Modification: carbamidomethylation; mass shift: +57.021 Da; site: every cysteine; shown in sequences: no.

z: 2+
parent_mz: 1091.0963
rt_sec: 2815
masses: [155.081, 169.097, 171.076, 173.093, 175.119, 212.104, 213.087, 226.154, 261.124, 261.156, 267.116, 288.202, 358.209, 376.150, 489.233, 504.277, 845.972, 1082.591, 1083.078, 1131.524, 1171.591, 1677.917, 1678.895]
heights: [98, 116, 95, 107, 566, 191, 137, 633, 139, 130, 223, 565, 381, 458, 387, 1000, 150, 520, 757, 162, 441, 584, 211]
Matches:
#1 RLQKLLEESPSPALDSEIR [about even]
Neutral mass: 2180.178 Da
Fragment annotation: y_1 (175.119) | y_2 (288.202) | y_4 (504.277) | y_11 (1171.591) | b_15 (1677.917) | precursor-17(2+) (1082.591) | internal-PA (169.097)

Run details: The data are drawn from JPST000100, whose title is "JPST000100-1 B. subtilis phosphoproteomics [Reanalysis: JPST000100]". This sample is of Bacillus subtilis origin. The sample: extract: phosphopeptide enrichment. Protease for the digest: trypsin. MS used: TripleTOF 5600.